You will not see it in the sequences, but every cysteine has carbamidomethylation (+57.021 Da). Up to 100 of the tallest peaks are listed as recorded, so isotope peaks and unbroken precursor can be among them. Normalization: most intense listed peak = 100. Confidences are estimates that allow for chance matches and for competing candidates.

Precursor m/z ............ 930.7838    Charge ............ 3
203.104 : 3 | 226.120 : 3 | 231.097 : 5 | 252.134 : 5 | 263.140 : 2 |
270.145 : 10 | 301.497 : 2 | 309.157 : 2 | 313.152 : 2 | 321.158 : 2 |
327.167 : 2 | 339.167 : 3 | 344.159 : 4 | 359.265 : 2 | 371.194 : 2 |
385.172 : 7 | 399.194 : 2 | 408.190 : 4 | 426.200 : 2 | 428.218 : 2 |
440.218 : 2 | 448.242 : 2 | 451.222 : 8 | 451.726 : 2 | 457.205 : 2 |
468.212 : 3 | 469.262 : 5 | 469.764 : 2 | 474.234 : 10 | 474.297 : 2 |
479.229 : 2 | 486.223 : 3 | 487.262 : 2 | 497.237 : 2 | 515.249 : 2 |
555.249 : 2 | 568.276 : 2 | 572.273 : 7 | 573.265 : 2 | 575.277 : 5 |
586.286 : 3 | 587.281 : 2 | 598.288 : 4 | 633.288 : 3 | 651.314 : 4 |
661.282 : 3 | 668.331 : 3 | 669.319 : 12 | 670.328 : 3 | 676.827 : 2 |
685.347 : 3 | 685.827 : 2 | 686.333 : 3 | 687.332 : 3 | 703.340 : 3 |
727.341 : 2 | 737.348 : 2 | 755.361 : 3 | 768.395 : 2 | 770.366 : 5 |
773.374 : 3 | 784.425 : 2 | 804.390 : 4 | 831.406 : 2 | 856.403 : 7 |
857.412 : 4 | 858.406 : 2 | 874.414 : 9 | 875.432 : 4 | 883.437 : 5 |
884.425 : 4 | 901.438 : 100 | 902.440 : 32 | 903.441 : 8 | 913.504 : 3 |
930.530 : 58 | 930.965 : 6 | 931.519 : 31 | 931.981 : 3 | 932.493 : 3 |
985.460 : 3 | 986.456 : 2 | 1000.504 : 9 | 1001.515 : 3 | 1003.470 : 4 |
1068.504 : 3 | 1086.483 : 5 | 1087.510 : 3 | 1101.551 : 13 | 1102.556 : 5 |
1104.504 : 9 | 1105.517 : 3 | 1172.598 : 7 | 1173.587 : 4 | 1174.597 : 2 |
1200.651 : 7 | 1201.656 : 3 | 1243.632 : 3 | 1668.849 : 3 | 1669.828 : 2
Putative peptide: TEPATDTSSLTPATSSAATVPTQTPSDR
Probability correct: 0.99
Modified residues: none | Molecular formula: C114H188N32O49 | Mass error: +3.3 ppm | Measured neutral mass: 2789.330 Da
Fragment assignments:
  203.104 a2
  231.097 b2
  252.134 int. PAT-H2O
  270.145 int. PAT
  309.157 int. PTQ-H2O
  327.167 int. PTQ
  371.194 a4
  385.172 int. PATD
  399.194 b4
  428.218 int. PTQT
  451.222 y8²⁺
  451.726 y8²⁺ isotope
  457.205 y4-NH3
  474.234 y4
  486.223 int. PATDT
  515.249 int. PATSSA
  575.277 y5
  703.340 y6
  804.390 y7
  883.437 y8-H2O
  884.425 y8-NH3
  901.438 y8
  902.440 y8 isotope
  903.441 y8 2nd isotope
  985.460 b10-H2O
  986.456 b10-H2O isotope
  1000.504 y9
  1001.515 y9 isotope
  1003.470 b10
  1086.483 b11-H2O
  1101.551 y10
  1102.556 y10 isotope
  1104.504 b11
  1105.517 b11 isotope
  1172.598 y11
  1243.632 y12
  1668.849 y17-H2O
  1669.828 y17-NH3

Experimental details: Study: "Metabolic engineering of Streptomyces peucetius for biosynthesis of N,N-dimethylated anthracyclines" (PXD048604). The sample comes from Streptomyces peucetius subsp. caesius. Proteolysis: trypsin. Fragmentation: HCD; instrument: Q Exactive HF.